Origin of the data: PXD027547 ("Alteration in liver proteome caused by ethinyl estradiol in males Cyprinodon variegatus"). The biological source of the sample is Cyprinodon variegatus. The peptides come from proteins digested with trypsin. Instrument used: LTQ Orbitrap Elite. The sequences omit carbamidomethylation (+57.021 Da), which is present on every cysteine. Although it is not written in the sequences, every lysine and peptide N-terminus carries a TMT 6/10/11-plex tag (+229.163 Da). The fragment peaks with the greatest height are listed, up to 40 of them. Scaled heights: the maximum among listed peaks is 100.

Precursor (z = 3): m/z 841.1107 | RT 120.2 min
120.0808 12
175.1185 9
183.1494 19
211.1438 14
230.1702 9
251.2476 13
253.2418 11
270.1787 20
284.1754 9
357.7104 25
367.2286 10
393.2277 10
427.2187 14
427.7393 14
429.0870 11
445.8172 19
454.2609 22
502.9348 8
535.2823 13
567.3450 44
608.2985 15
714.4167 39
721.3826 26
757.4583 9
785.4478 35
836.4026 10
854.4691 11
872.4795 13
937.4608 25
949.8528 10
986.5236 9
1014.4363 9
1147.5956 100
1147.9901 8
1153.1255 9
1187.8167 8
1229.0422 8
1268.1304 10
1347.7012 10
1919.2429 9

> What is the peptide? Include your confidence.
HSIFASNTSSLPITDIASSTSR
Match confidence: 0.99

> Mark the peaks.
- 120.0808: Imm-F
- 175.1185: y1+
- 183.1494: internal LP-CO
- 211.1438: internal LP
- 230.1702: tag ion
- 284.1754: b3++
- 357.7104: b4++
- 367.2286: b1+
- 393.2277: b5++
- 427.2187: internal PITD
- 427.7393: b6-H2O++
- 454.2609: b2+
- 535.2823: b8-H2O++
- 567.3450: b3+
- 608.2985: y6+
- 714.4167: b4+
- 721.3826: y7+
- 757.4583: a5+
- 785.4478: b5+
- 836.4026: y8+
- 854.4691: b6-H2O+
- 872.4795: b6+
- 937.4608: y9+
- 986.5236: b7+
- 1147.5956: y11+
- 1347.7012: y13+

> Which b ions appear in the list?
b1, b2, b3, b4, b5, b6 and b7.

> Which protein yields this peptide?
Hydroxyacyl-coenzyme A dehydrogenase, mitochondrial (A0A3Q2DM26), residues 136 to 157.

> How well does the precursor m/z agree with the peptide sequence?
The m/z should be 841.1080 in theory, so the error is +3.2 ppm.